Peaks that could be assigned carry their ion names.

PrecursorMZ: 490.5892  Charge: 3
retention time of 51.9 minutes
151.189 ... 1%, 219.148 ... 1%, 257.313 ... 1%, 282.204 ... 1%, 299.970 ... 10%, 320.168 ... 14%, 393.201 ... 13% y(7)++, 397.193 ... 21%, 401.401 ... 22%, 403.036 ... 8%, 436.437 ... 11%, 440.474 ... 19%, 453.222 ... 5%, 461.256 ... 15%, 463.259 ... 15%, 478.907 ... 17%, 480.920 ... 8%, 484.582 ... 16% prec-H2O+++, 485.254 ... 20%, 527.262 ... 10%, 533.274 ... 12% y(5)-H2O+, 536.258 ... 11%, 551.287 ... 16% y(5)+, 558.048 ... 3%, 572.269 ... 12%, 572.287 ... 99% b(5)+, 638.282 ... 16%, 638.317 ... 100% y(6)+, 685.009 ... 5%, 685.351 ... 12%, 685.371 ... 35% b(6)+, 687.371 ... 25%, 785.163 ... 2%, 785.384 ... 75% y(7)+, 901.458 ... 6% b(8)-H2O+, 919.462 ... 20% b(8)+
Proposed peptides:
#1 KPMSQIFSEFAGK 0.90
Mods: none
Mass error: +5.0 ppm
Explained intensity: 58%
Source protein: 2-oxoglutarate dehydrogenase, mitochondrial (CHLRE_12g537200v5, A0A2K3D581)
Organism: Chlamydomonas reinhardtii
Measured neutral mass: 1468.746 Da
Stretches of unproven order: K1-Q5, E9-K13

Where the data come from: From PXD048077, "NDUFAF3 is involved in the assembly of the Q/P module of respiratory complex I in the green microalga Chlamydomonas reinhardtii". The specimen is from Chlamydomonas reinhardtii. Sample details: material: purified mitochondria; extract: immunoprecipitation eluate. Proteins were subjected to digestion with trypsin. Spectra from Q Exactive.